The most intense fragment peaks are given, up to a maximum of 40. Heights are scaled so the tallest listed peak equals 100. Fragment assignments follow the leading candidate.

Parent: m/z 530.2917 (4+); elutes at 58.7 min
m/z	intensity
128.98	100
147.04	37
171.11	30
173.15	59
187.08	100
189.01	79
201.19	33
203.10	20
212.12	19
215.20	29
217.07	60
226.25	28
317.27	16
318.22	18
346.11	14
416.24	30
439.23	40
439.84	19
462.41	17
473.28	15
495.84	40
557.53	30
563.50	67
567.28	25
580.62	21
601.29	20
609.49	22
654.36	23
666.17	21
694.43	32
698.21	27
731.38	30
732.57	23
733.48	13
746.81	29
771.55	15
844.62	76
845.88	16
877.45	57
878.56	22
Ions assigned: 128.98 is y1-H2O | 189.01 is a2 | 844.62 is y15++ | 563.50 is y15+++ | 217.07 is b2 | 877.45 is y8 | 495.84 is y9++ | 147.04 is y1 | 416.24 is y4 | 878.56 is y8 13C | 666.17 is y6 | 318.22 is b3 | 317.27 is y3
What it could be: {"SETIPKEDLDLPNHLVGLK": 0.99}
Mods: none | Theoretical neutral mass: 2117.1368 Da | Error: +0.4 ppm | Explained intensity: 45% | Cleavages seen: 9 of 18

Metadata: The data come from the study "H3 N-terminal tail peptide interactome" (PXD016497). Sample source (organism): Xenopus laevis. Streptavidin beads carrying biotinylated H3.3 tail peptides incubated with interphase or mitotic egg extracts, washed, on-bead trypsin/LysC digestion, C18 StageTip desalting; RSLCnano nanoLC coupled to an Orbitrap Fusion Tribrid; Sequest HF search (Proteome Discoverer). Digestion was done with trypsin. Fragmentation = HCD. Fragment m/z values are accurate only to about 0.5.